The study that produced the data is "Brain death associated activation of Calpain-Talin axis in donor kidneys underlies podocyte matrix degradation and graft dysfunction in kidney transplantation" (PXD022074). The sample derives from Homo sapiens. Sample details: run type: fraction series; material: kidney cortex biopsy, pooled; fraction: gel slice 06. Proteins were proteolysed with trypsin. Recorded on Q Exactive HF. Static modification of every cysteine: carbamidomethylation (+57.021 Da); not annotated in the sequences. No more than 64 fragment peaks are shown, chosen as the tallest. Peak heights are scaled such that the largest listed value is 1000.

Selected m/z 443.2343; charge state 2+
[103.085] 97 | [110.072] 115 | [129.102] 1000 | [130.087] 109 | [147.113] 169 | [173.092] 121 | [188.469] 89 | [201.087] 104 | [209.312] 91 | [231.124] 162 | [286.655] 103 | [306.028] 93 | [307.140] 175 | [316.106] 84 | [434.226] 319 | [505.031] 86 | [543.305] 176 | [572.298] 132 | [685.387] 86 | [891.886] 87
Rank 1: EALKHCK, 98%
Elemental formula: C37H64N12O11S
Matched intensity: 72%
Bonds covered: 4 of 6
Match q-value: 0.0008
Organism: Homo sapiens
Precursor neutral mass: 884.454 Da
Order not shown by the fragments: E1-A2, K4-H5
Explained peaks:
[103.085] 97 <?> | [110.072] 115 <imm H> | [129.102] 1000 <y1-H2O> | [130.087] 109 <y1-NH3> | [147.113] 169 <y1> | [173.092] 121 <a2> | [188.469] 89 <?> | [201.087] 104 <b2> | [209.312] 91 <?> | [231.124] 162 <?> | [286.655] 103 <y4++> | [306.028] 93 <?> | [307.140] 175 <y2> | [316.106] 84 <?> | [434.226] 319 <prec-H2O++> | [505.031] 86 <?> | [543.305] 176 <?> | [572.298] 132 <y4> | [685.387] 86 <y5> | [891.886] 87 <?>